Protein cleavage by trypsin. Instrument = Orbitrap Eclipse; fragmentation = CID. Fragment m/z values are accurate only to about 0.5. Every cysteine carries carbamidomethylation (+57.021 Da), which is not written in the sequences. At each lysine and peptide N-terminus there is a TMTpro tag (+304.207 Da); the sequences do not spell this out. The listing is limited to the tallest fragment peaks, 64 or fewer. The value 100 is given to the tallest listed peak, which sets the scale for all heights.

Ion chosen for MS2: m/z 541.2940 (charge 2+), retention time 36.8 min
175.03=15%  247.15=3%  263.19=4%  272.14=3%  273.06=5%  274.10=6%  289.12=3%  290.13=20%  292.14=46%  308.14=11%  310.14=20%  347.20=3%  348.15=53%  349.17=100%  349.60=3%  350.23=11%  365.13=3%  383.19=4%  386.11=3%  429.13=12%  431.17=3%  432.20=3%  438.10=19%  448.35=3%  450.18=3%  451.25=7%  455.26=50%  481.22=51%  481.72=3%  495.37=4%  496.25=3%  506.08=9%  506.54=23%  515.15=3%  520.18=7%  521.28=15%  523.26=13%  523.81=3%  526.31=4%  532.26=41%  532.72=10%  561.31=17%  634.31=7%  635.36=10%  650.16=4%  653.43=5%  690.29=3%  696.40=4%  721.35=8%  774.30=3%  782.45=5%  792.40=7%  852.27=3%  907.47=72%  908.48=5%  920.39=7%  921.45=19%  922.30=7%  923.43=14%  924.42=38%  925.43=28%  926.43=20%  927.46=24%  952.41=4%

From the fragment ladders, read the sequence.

From precursor m/z 541.2940 and charge 2+, the neutral mass comes to 1080.573 Da.

In the y series, reading runs from the C-terminus and begins at water plus a proton (19.018):
y1 175.03: +156.01 = R
y2 290.13: +115.10 = D
y4 448.35: +158.22 = a gap that may be A + S, or G + T (this step gives no order)
y5 561.31: +112.96 = L/I
y6 690.29: +128.98 = E
Mass difference, last y ion to MH+: 391.29 = S with the terminal +304.21

The b ions, taken from the N-terminus, build up from a proton (1.007):
b2 521.28: +520.27 = a gap that may be D + T, or E + S, after taking off the terminal +304.21 (this step gives no order)
b3 634.31: +113.03 = L/I
b4 721.35: +87.04 = S
b5 792.40: +71.05 = A
b6 907.47: +115.07 = D
Gap from the last b ion to MH+ - H2O: 156.10 = R

Result: SELSADR, 1080.574 Da (calculated). Note that the steps do not separate L from I.

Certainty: firm
Identified fragments: y_1 (175.03); y_2-NH3 (273.06); y_2 (290.13); y_4-NH3 (431.17); y_4 (448.35); b_2 (521.28); p-H2O++ (532.26); y_5 (561.31); b_3 (634.31); y_6 (690.29); b_4 (721.35); b_5 (792.40); b_6 (907.47); b_6 M+1 (908.48)